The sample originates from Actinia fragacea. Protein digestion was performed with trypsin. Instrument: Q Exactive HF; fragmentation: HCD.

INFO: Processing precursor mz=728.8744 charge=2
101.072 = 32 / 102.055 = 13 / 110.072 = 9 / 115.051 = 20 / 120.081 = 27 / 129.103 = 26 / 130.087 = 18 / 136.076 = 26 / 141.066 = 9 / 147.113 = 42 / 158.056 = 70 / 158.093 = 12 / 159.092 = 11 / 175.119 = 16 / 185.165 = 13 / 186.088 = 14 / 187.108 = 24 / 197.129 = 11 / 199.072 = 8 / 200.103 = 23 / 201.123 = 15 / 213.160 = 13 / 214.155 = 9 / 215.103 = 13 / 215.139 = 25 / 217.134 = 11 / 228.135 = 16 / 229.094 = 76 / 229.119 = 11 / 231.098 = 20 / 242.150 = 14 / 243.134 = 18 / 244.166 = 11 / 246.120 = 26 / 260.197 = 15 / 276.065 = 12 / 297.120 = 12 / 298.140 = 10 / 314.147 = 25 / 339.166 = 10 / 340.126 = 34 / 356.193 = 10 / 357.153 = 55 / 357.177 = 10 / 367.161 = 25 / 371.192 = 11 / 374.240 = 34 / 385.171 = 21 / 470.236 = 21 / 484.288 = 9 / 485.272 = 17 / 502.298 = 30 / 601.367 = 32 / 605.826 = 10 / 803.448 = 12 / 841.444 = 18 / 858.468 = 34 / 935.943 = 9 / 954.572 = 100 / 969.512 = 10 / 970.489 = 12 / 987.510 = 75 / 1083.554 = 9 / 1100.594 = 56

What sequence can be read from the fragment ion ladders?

Precursor: m/z 728.8744; charge: 2+; neutral mass: 1455.734 Da.

y ladder from the C-terminus, baseline water + proton = 19.018:
y1 147.113: +128.095 = K
y2 260.197: +113.084 = L/I
y3 374.240: +114.043 = N
y4 502.298: +128.058 = Q
y5 601.367: +99.069 = V
y7 858.468: +257.101 = a gap that fits A + W, or C(+57.02) + P, or E + Q (order open)
y8 987.510: +129.042 = E
y9 1100.594: +113.084 = L/I
From the last y ion to the intact peptide (MH+): 356.15 = a gap, left open

The b ions, taken from the N-terminus, build up from a proton (1.007):
b1 158.056: +157.049 = N with the terminal +43.01
b2 229.094: +71.038 = A
b3 357.153: +128.059 = Q
b4 470.236: +113.083 = L/I

These singly charged ions give only part of the sequence: [+43.0058]-NAQLE[257.101 Da]VQNLK. Mass does not tell L from I, so L stands for either.

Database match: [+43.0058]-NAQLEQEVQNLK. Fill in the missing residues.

257.101 = QE (calculated 257.101)
Total: 1455.732 Da calculated, 1455.734 Da from the precursor.

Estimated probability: 0.90
Ions assigned: y1 147.113; y2 260.197; y3 374.240; y4 502.298; y5 601.367; y7 858.468; y8 987.510; y9 1100.594; b1 158.056; b2 229.094; b3 357.153; b4 470.236; y1-H2O 129.103; y1-NH3 130.087; y4-H2O 484.288; y4-NH3 485.272; y7-NH3 841.444; y8-NH3 970.489; y10-H2O^2 605.826; b3-NH3 340.126; int AQ 200.103; int EV-CO 201.123; int QL-CO 214.155; int LE-CO 215.139; int VQ 228.135; int EV 229.119; int QL 242.150; int LE 243.134; int QEV-H2O 339.166; int QNL 356.193; int QEV 357.177; int QLE 371.192; Q immonium 101.072; E immonium 102.055